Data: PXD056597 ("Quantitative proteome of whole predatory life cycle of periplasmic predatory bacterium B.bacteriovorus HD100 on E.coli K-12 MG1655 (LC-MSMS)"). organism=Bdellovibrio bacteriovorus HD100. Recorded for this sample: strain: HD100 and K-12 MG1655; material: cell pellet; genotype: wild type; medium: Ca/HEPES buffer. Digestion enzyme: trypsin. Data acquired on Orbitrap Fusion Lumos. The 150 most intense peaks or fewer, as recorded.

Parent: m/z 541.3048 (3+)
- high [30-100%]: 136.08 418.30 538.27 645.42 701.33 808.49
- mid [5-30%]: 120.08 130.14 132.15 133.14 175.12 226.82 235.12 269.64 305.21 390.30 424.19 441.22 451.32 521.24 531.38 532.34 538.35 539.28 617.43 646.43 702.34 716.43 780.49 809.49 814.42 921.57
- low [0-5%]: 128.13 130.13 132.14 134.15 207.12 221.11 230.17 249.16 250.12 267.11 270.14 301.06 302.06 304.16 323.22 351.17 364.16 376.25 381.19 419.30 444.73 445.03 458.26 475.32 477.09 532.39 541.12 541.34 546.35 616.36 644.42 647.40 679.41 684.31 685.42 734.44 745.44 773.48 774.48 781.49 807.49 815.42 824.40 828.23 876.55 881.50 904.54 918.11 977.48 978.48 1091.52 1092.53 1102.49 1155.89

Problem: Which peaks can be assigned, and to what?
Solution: 175.12 = y1 | 304.16 = y2 | 441.22 = y3 | 221.11 = y3++ | 538.27 = y4 | 269.64 = y4++ | 701.33 = y5 | 351.17 = y5++ | 814.42 = y6 | 977.48 = y7 | 1091.52 = y8 | 418.30 = b1 | 531.38 = b2 | 645.42 = b3 | 808.49 = b4 | 921.57 = b5 | 424.19 = y3-NH3 | 521.24 = y4-NH3 | 684.31 = y5-NH3 | 904.54 = b5-NH3 | 390.30 = a1 | 617.43 = a3 | 780.49 = a4 | 207.12 = int. PH-CO | 235.12 = int. PH | 267.11 = int. HE | 364.16 = int. PHE | 136.08 = imm. Y | 305.21 = whole tag | 128.13 = reporter | 130.13 = reporter | 130.14 = reporter | 132.14 = reporter | 132.15 = reporter | 133.14 = reporter | 134.15 = reporter | 270.14 = y4++ isotope | 419.30 = b1 isotope | 532.39 = b2 isotope | 539.28 = y4 isotope | 646.43 = b3 isotope | 702.34 = y5 isotope | 781.49 = a4 isotope | 809.49 = b4 isotope | 815.42 = y6 isotope | 978.48 = y7 isotope | 1092.53 = y8 isotope

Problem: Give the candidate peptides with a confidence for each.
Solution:
1. (tmtpro)-LINYLYPHER [0.99]

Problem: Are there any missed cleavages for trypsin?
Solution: Zero.

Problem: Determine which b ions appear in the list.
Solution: b1, b2, b3, b4 and b5.

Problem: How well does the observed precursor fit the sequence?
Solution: A theoretical m/z of 541.3056 puts the error at -1.4 ppm.